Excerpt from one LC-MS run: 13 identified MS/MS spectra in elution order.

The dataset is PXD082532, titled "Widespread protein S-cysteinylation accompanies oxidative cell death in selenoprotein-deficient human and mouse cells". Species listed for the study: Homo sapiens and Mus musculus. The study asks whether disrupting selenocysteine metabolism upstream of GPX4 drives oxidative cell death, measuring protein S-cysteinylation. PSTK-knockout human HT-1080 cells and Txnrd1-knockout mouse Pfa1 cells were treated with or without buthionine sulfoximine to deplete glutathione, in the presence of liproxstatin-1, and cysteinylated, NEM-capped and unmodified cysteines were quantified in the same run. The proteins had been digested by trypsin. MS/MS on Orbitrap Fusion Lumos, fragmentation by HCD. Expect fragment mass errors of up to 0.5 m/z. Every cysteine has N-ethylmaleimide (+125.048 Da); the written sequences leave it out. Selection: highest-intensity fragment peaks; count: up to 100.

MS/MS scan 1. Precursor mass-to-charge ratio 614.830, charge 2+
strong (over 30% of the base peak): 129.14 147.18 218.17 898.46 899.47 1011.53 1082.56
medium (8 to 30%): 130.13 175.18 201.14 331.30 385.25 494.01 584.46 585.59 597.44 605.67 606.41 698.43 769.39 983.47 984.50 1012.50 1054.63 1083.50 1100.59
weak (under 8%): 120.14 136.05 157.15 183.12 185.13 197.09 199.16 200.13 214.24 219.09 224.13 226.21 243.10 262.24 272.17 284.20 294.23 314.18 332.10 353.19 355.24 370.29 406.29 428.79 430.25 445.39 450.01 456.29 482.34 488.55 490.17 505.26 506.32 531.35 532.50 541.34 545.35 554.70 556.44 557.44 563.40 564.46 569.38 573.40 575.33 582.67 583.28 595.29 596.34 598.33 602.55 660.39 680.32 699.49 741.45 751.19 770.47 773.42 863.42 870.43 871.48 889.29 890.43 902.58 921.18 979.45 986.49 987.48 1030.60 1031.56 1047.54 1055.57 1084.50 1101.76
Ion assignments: y1-H2O at 129.14, y1 at 147.18, y2-H2O at 200.13, y2-NH3 at 201.14, y2 at 218.17, b2-NH3 at 226.21, b2 at 243.10, y3 at 331.30, y4-NH3 at 385.25, y9++ at 494.01, y5 at 531.35, b5 at 583.28, parent-H2O++ at 605.67, b6-H2O at 680.32, b6 at 698.43, b6 isotope at 699.49, b8 at 898.46, b8 isotope at 899.47, y9 at 986.49, y9 isotope at 987.48, b9 at 1011.53, b9 isotope at 1012.50, a10 at 1054.63, b10 at 1082.56, b10 isotope at 1083.50, y10 at 1100.59, y10 isotope at 1101.76
Proposed peptide: KNDPKDEALAK 0.98
Chemical formula: C52H89N15O19; Order taken from the database: D3-K5, E7-A8

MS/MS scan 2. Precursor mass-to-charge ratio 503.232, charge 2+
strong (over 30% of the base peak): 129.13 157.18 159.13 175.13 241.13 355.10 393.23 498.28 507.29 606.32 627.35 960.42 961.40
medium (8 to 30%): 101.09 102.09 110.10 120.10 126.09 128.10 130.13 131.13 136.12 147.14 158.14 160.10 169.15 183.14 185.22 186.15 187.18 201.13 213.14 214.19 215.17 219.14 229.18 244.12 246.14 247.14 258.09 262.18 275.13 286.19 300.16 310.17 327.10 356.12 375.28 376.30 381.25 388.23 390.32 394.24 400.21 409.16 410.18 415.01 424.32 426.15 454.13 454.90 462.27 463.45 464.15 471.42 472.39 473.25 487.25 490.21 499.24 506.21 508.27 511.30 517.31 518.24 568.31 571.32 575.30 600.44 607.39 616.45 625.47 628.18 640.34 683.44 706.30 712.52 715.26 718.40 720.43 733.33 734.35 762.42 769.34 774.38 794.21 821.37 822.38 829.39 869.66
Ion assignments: F immonium at 120.10, y1-H2O at 157.18, y1 at 175.13, a1 at 201.13, y2-NH3 at 229.18, y2 at 246.14, a2 at 258.09, b2 at 286.19, y3 at 393.23, y3 isotope at 394.24, b3 at 400.21, y4-NH3 at 490.21, y4 at 507.29, y4 isotope at 508.27, y5 at 606.32, y5 isotope at 607.39, y6 at 720.43
Proposed peptide: CGNVNFAR 0.98
Chemical formula: C42H64N14O13S; Order taken from the database: C1-G2

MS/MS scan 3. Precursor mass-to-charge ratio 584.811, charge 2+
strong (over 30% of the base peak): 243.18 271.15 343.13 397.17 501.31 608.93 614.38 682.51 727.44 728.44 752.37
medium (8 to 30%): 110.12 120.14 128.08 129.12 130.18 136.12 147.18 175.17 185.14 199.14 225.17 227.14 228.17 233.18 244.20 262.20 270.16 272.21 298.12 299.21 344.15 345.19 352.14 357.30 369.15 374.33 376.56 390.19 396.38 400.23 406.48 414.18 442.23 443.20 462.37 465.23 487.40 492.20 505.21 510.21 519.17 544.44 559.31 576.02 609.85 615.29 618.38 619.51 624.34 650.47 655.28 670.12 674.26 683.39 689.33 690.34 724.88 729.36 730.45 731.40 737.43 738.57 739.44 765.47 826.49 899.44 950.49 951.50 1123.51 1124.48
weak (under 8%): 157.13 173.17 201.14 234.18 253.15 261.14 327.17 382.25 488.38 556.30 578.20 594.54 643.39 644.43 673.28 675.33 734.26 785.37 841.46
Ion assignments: y1-H2O at 157.13, y1 at 175.17, a1 at 201.14, y2 at 272.21, b2 at 343.13, y3-H2O at 382.25, y3 at 400.23, a3 at 414.18, b3 at 442.23, b3 isotope at 443.20, y4 at 501.31, parent-H2O++ at 576.02, y5 at 614.38, y5 isotope at 615.29, y6 at 727.44, y6 isotope at 728.44, b6-NH3 at 752.37, y7 at 826.49
Proposed peptide: CNVIITQPR 0.99
Chemical formula: C50H85N15O15S; Order taken from the database: C1-N2

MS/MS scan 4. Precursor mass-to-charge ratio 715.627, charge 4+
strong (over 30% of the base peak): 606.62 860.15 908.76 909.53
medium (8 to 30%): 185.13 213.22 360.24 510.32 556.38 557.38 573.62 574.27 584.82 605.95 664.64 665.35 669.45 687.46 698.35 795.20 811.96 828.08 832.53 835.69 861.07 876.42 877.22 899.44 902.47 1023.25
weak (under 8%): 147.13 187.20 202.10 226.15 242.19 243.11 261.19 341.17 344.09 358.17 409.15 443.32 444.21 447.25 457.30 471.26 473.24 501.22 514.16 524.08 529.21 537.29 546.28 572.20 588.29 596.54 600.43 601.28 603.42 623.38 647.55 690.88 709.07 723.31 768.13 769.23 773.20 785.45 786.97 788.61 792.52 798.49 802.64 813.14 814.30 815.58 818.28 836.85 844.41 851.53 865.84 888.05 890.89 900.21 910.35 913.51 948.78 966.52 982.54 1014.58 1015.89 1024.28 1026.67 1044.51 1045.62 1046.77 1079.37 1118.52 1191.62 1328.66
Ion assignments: y1 at 147.13, a2 at 185.13, b2 at 213.22, b3 at 360.24, b4 at 473.24, b5-H2O at 556.38, b5 at 574.27, y5 at 664.64, b6-H2O at 669.45, b6 at 687.46, y13++ at 768.13, y6 at 792.52, b7-NH3 at 798.49, b7 at 815.58, y15++ at 860.15, y16++ at 908.76, y18++ at 1023.25, b9 at 1044.51, b9 isotope at 1045.62, y10 at 1191.62
Proposed peptide: VLM[+15.9949]LTLQNDPPSLETGVQDKEM[+15.9949]LKK 0.99
Chemical formula: C123H211N31O42S2; Order taken from the database: V1-L2, N8-D9, P11-S12, L13-T15, G16-D19, E21-K24

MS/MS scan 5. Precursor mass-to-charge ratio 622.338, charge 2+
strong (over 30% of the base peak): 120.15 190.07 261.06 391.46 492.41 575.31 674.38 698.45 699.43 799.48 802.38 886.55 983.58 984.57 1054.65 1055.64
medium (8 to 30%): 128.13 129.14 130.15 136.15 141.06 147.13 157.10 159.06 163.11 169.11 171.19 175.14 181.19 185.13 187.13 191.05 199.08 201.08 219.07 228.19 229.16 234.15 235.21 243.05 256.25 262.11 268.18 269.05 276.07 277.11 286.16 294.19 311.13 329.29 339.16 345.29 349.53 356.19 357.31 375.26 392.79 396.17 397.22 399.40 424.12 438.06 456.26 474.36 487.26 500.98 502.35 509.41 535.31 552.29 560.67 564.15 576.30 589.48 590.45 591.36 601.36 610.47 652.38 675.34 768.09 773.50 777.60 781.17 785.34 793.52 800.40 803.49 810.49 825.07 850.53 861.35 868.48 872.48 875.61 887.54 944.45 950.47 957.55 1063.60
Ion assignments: y1-H2O at 157.10, y1 at 175.14, b1 at 190.07, b2-H2O at 243.05, b2 at 261.06, y3 at 375.26, y9++ at 492.41, y5 at 601.36, y6 at 698.45, y6 isotope at 699.43, y7 at 799.48, y7 isotope at 800.40, y8 at 886.55, y8 isotope at 887.54, y9 at 983.58, y9 isotope at 984.57, y10 at 1054.65, y10 isotope at 1055.64
Proposed peptide: [+42.0106]-M[+15.9949]APSTPLLTVR 0.99
Chemical formula: C54H94N14O17S; Order taken from the database: T9-V10

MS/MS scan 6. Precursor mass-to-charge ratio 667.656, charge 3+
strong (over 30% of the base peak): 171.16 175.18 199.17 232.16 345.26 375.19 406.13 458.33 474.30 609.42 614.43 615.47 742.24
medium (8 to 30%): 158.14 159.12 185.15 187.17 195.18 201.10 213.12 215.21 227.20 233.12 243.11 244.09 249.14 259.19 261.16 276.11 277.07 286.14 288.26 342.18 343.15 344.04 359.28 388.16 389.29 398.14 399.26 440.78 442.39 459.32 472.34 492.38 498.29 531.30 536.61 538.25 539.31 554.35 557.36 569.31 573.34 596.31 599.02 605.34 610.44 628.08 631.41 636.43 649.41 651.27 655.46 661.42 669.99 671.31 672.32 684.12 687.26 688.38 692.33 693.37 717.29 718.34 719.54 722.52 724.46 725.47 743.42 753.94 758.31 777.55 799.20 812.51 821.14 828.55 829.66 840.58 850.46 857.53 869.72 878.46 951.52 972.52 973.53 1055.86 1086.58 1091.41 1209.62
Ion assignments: y1-NH3 at 158.14, a2 at 171.16, y1 at 175.18, b2 at 199.17, y2 at 232.16, b3 at 286.14, b4 at 343.15, y3 at 345.26, y4 at 458.33, y4 isotope at 459.32, b5 at 474.30, y5 at 557.36, b6 at 573.34, y6 at 614.43, y6 isotope at 615.47, y7-H2O at 724.46, y8 at 857.53, y17++ at 951.52, y9 at 972.52, y10 at 1086.58
Proposed peptide: VVSGMVNCNDDQGVLLGR 0.99
Chemical formula: C82H137N25O29S2; Order taken from the database: N7-C8, D11-Q12

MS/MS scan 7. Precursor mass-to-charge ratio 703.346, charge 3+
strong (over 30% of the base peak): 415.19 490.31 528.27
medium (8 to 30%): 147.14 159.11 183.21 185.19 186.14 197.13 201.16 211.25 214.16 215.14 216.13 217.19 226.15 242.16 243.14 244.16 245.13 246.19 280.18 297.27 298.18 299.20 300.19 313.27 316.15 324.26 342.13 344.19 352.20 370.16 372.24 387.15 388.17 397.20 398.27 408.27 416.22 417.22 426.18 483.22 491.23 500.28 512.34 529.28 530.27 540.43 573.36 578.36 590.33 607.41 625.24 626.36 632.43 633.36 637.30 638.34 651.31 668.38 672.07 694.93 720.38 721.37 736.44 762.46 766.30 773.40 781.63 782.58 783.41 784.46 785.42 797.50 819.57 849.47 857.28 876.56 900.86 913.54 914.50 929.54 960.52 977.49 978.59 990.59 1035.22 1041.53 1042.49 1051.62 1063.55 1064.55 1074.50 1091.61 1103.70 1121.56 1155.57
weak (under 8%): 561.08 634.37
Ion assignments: y1 at 147.14, y2 at 246.19, b2 at 316.15, a3 at 387.15, b3-H2O at 397.20, b3-H2O isotope at 398.27, b3 at 415.19, b3 isotope at 416.22, y4 at 490.31, y4 isotope at 491.23, b4 at 528.27, b4 isotope at 529.28, y9++ at 578.36, b5 at 625.24, y5 at 637.30, b6-H2O at 720.38, b12++ at 736.44, y6 at 784.46, y6 isotope at 785.42, y7 at 913.54, y8 at 1041.53, y8 isotope at 1042.49, y9 at 1155.57
Proposed peptide: CSVLPLSQNQEFM[+15.9949]PFVK 0.99
Chemical formula: C95H146N22O28S2; Order taken from the database: C1-S2, L6-Q8, P14-F15

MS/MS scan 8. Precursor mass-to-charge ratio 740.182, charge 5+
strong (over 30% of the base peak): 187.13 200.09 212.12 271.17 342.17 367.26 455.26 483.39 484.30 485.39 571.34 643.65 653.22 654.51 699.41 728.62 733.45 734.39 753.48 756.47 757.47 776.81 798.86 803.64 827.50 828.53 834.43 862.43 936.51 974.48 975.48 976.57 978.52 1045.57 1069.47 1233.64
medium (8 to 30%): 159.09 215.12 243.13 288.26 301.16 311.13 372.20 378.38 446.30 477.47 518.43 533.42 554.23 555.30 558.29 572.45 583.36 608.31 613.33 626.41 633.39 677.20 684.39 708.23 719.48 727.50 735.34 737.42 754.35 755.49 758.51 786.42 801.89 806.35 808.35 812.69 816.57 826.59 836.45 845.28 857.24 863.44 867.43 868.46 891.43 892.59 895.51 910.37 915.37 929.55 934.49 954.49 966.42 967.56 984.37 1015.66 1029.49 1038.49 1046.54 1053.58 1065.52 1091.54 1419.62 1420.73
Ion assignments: b2 at 200.09, a3 at 243.13, b3 at 271.17, y2 at 288.26, b4 at 342.17, b5 at 455.26, y4 at 484.30, y5 at 571.34, y5 isotope at 572.45, b6 at 583.36, a7 at 626.41, b7 at 654.51, y6 at 699.41, b8 at 753.48, b8 isotope at 754.35, y7 at 756.47, y7 isotope at 757.47, y8 at 827.50, b9 at 867.43, b19-H2O++ at 895.51, b10-H2O or y20-H2O++ at 936.51, b10 at 954.49, y9 at 974.48, y10 at 1045.57, y10 isotope at 1046.54, b11 at 1053.58, y12 at 1233.64, y14 at 1419.62, y14 isotope at 1420.73
Proposed peptide: AQAALQAVNSVQSGNLALAASAAAVDAGMAM[+15.9949]AGQSPVLR 0.98
Chemical formula: C154H262N48O53S2; Order taken from the database: A1-Q2, Q12-V25, D26-A27, G28-M29, P36-V37, L38-R39

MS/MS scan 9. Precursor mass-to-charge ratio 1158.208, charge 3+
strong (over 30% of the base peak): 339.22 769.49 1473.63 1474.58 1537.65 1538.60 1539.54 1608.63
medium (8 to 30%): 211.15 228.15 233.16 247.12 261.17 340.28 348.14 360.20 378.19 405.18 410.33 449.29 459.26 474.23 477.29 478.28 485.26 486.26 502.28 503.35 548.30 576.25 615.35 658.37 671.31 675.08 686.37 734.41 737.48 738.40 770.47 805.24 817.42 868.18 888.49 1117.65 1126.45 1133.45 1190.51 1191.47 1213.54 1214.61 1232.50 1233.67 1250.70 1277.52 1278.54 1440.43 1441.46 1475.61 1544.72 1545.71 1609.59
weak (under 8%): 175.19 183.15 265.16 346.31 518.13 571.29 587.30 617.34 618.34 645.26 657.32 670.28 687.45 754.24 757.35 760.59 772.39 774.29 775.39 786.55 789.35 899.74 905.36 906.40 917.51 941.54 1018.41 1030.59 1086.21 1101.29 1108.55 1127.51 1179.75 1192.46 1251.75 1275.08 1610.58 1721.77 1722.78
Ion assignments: y1 at 175.19, b2-H2O at 247.12, b2 at 265.16, b3-H2O at 360.20, b3 at 378.19, a4 at 449.29, b4-H2O at 459.26, b4 at 477.29, y3 at 485.26, b5 at 576.25, y5 at 671.31, b7 at 734.41, y12++ at 769.49, b8-H2O at 817.42, b9-H2O at 888.49, y7 at 905.36, b9 at 906.40, b11 at 1108.55, y8 at 1133.45, y9 at 1190.51, y9 isotope at 1191.47, b13 at 1250.70, b13 isotope at 1251.75, y22-H2O++ at 1275.08, y10 at 1277.52, y10 isotope at 1278.54, y11 or y26-H2O++ at 1440.43, y12 at 1537.65, y12 isotope at 1538.60, y13 at 1608.63, y13 isotope at 1609.59, y14 at 1721.77, y14 isotope at 1722.78
Proposed peptide: YTIVVSATASDAAPLQYLAPYSGCSM[+15.9949]GEYFR 0.99
Chemical formula: C156H230N36O50S2; Order taken from the database: Y1-T2, S6-A7, T8-A9, S10-D11, P14-Y17, P20-Y21, S25-M26, G27-E28, Y29-F30

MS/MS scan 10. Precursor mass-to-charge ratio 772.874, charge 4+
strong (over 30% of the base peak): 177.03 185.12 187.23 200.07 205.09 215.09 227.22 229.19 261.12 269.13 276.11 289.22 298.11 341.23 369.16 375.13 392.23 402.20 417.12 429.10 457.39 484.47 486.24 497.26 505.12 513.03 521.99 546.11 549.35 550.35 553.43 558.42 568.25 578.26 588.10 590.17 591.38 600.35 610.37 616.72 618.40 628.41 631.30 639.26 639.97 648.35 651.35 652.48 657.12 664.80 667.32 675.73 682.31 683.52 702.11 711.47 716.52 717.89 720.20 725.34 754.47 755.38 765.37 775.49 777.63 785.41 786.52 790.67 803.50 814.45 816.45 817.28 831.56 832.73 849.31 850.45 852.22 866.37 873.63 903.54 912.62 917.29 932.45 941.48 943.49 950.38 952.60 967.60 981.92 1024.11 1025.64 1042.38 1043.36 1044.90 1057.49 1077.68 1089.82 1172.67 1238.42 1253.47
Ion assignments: a2 at 177.03, b2 at 205.09, b3 at 276.11, y3 at 289.22, y4 at 402.20, y5 at 549.35, y6 at 648.35, b6 at 651.35, b7 at 814.45, y8 at 849.31, y8 isotope at 850.45, b8 at 943.49, y19++ at 1024.11, b9 at 1042.38, y11 at 1253.47
Proposed peptide: GFAFVEYEVPEAAQLALEQM[+15.9949]NSVM[+15.9949]LGGR 0.99
Chemical formula: C136H210N34O44S2; Order taken from the database: G1-F2, F4-E6, P10-L17, E18-M20, N21-S22, G26-R28

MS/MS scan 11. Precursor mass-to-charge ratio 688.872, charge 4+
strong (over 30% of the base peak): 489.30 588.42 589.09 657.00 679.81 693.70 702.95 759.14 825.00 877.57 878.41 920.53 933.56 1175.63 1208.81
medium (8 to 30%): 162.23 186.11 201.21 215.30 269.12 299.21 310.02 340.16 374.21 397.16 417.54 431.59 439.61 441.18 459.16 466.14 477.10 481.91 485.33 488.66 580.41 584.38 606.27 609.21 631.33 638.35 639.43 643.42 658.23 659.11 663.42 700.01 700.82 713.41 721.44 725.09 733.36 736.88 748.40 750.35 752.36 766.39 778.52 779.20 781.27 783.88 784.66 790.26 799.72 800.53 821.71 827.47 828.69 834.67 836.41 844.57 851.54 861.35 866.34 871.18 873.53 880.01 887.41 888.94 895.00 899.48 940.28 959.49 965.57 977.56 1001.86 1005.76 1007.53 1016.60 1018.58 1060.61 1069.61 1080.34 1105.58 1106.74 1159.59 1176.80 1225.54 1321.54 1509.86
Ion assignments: y2 at 310.02, y3 at 397.16, b4-NH3 at 485.33, y10++ at 588.42, y5 at 638.35, y13++ at 759.14, b6 at 778.52, y7 at 836.41, b7 at 877.57, y15++ at 888.94, b15++ at 895.00, b8-NH3 or b16++ at 959.49, b17++ at 1007.53, y9-H2O at 1060.61, b9 at 1105.58, b9 isotope at 1106.74, y10 at 1175.63, y10 isotope at 1176.80
Proposed peptide: LPQYYIVVEMLEVPNKPTQLSYK 0.99
Chemical formula: C129H202N28O36S; Order taken from the database: L1-I6, L11-V13, P14-N15, Q19-L20, Y22-K23

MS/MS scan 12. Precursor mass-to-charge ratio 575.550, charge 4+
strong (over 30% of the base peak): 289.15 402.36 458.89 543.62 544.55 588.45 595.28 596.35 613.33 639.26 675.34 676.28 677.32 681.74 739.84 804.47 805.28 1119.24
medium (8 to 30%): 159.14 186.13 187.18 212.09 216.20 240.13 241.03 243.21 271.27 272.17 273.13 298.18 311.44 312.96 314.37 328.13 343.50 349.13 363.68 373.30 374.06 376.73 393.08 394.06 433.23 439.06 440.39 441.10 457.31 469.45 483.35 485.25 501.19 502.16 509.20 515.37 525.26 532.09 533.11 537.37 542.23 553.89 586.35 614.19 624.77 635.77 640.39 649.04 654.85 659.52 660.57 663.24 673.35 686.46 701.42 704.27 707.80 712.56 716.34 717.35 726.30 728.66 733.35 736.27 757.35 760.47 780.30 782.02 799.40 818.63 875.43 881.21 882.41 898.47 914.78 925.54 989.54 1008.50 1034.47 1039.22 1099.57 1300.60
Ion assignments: W immonium at 159.14, a3 at 243.21, b3 or y2-H2O at 271.27, y2 at 289.15, y3 at 402.36, b6-NH3 at 525.26, b6 at 542.23, y4 at 588.45, b7-H2O at 595.28, b7-NH3 at 596.35, b7 at 613.33, b7 isotope at 614.19, y11++ at 659.52, y5 at 675.34, b8 at 726.30, y6 at 804.47, y6 isotope at 805.28, y7 at 875.43, y8 at 989.54, y9-H2O at 1099.57
Proposed peptide: QAALSAALQQSLQNAESWINR 0.99
Chemical formula: C98H159N31O33; Order taken from the database: Q1-A6, S11-Q13, N20-R21

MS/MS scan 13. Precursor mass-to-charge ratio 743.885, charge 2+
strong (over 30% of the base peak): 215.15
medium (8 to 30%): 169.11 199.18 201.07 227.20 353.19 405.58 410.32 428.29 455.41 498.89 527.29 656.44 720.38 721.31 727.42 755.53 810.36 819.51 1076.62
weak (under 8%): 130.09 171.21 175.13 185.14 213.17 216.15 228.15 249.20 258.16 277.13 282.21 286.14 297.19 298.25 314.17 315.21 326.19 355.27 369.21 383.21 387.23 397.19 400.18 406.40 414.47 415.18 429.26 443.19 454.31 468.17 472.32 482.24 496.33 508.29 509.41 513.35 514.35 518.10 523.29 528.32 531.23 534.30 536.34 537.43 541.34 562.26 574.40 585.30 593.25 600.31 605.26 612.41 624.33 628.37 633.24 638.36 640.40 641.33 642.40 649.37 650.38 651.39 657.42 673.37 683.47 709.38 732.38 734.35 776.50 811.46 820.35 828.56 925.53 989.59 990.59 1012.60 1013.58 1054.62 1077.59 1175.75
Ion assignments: b2 at 171.21, y2 at 215.15, b4-H2O at 297.19, b4 at 315.21, a5 at 400.18, b5-H2O at 410.32, b5 at 428.29, b5 isotope at 429.26, y3 at 443.19, y4-H2O at 482.24, a6 at 513.35, b6-H2O at 523.29, b6 at 541.34, b7 at 640.40
Proposed peptide: LGGSLIVAFEGCPV 0.99
Chemical formula: C68H107N15O20S; Order taken from the database: L1-G2, G3-S4, A8-G11, P13-V14